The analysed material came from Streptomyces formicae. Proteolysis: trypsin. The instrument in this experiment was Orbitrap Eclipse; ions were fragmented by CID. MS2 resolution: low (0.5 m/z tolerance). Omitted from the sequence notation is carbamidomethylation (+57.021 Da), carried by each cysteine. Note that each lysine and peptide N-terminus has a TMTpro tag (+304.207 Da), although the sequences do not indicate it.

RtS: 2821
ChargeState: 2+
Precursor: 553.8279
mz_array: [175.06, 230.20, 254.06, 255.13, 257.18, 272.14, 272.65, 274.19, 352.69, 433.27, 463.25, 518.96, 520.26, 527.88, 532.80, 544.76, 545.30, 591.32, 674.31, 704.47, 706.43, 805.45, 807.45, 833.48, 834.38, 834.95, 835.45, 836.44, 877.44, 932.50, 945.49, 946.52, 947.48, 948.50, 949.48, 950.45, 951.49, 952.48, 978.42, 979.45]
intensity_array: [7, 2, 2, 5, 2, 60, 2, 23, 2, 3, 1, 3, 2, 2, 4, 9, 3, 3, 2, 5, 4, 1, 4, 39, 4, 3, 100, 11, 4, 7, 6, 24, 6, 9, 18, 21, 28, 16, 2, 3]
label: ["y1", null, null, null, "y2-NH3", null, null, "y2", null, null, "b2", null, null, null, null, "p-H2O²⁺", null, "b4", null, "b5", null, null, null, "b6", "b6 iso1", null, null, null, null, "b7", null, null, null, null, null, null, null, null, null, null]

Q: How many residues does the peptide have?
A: It contains 8 residues.

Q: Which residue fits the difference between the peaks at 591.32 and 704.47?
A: Gap of 113.15 observed, consistent with residue mass 113.08 for leucine or isoleucine (L/I).

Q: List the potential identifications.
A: SAAGIEVR, 0.99

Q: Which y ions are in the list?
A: y1 and y2.

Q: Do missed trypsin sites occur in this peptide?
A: No site was missed.